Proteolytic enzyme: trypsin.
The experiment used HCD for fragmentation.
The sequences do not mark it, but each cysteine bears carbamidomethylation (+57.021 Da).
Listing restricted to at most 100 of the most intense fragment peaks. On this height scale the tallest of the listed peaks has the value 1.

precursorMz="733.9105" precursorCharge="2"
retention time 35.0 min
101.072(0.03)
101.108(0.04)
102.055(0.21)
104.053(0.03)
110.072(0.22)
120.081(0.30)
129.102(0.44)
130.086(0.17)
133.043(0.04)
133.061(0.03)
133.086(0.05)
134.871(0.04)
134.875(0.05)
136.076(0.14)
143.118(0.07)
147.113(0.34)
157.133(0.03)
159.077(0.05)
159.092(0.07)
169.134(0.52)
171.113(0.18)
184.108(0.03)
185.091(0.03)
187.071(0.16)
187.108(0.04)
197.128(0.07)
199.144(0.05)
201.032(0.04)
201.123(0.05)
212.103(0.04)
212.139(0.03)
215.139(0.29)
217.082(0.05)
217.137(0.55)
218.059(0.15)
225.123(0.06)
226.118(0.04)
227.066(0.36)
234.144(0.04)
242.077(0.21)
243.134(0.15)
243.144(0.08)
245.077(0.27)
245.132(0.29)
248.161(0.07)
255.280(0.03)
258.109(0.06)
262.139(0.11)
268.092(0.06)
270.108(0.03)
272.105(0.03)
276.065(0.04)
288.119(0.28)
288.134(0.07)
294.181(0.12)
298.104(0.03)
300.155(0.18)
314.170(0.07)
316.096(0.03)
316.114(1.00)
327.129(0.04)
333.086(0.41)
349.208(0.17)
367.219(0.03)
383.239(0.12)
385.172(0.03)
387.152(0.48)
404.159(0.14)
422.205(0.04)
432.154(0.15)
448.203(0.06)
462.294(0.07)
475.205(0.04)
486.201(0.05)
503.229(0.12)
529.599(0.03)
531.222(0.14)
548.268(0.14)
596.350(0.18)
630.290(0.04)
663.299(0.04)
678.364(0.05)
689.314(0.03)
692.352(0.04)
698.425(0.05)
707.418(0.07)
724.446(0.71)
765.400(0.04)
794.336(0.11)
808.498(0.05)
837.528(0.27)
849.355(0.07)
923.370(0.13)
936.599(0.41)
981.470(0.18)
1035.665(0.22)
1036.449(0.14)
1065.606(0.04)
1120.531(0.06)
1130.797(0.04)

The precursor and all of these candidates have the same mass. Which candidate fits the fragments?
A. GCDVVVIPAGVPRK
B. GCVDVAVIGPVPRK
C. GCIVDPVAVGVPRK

A = GCDVVVIPAGVPRK.

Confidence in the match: 99%
Assignments: y7 724.446 | y1-H2O 129.102 | b3 333.086 | y9 936.599 | y1 147.113 | y8 837.528 | y10 1035.665 | y1-NH3 130.086 | b4 432.154 | b2 218.059 | a4 404.159 | b5 531.222 | y3-NH3 383.239 | a5 503.229 | DVV internal 314.170 | y7-NH3 707.418 | PAG internal 226.118 | b6 630.290 | imm(C(cam)) 133.043 | imm(K) 101.108